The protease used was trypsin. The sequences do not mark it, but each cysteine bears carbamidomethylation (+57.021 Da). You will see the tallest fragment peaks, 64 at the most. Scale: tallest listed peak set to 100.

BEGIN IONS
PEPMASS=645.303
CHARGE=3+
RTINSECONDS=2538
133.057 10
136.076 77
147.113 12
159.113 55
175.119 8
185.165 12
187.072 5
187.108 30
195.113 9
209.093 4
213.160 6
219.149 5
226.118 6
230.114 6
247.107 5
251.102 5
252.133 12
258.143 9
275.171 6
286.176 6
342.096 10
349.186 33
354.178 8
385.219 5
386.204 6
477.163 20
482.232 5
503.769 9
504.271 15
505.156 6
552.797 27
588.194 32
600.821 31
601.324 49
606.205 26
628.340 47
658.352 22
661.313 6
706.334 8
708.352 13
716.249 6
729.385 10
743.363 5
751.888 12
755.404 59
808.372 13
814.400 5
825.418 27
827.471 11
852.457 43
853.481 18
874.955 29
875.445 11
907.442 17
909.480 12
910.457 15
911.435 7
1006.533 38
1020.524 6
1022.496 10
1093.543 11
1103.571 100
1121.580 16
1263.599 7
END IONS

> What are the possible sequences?
(pyro)-QDDYTQPPPGPPPSQAQK [very strong, 98%]

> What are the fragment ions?
y1+ (147.113) | y2+ (275.171) | y6+ (658.352) | y7+ (755.404) | y8+ (852.457) | y9+ (909.480) | y10+ (1006.533) | y10++ (503.769) | y12++ (600.821) | b3+ (342.096) | b4+ (505.156) | b5+ (606.205) | y2-NH3+ (258.143) | b5-H2O+ (588.194) | b6-H2O+ (716.249) | a4+ (477.163) | int. PP (195.113) | int. QP (226.118) | int. TQ (230.114) | int. PPG (252.133) | int. PPPG (349.186) | immonium Y (136.076)

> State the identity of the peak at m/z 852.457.
m/z 852.457 = y8+; the last 8 residues (PPPSQAQK), charge 1+.